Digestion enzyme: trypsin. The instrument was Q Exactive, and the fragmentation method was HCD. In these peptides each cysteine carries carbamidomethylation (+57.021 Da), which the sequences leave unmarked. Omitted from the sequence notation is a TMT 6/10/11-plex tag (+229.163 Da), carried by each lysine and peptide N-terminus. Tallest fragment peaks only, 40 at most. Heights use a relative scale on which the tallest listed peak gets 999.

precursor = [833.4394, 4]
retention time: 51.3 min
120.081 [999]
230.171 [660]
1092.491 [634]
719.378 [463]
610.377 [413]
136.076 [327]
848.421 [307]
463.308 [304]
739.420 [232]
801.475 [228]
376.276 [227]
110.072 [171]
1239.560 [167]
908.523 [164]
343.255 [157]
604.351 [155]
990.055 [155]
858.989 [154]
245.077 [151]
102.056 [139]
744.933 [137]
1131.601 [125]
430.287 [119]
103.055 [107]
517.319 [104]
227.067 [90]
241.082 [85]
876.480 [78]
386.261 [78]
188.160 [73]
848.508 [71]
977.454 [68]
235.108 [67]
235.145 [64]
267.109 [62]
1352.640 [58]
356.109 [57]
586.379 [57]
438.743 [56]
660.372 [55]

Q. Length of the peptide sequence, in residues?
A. 23 residues in total.

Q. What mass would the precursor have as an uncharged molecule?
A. The m/z less the proton mass (1.00728), all multiplied by 4, is 3329.728 Da.

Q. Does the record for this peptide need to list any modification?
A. The answer is no.

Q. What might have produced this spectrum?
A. LSSSDEEDFLYVDIKGPTHEFSK, probability 99%

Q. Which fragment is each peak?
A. immonium E 102.056; immonium H 110.072; immonium F 120.081; immonium Y 136.076; internal-DE-H2O 227.067; whole tag 230.171; internal-FS 235.108; internal-DE 245.077; internal-HE 267.109; b1 343.255; y1 376.276; b2 430.287; y5²⁺ 438.743; y2 463.308; b3 517.319; internal-DIK 586.379; b4 604.351; y3 610.377; y13³⁺ 660.372; b5 719.378; y4 739.420; y9²⁺ 744.933; y10²⁺ 801.475; b6 848.421; y11²⁺ 858.989; y5 876.480; y12²⁺ 908.523; y13²⁺ 990.055; b8 1092.491; y8 1131.601; b9 1239.560; b10 1352.640

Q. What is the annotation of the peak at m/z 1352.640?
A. Peak at m/z 1352.640, assigned b10: the first 10 residues (LSSSDEEDFL), charge 1+.

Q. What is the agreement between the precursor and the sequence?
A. A theoretical m/z of 833.4392 puts the error at +0.3 ppm.

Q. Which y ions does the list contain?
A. y1, y2, y3, y4, y5, y8, y9, y10, y11, y12 and y13.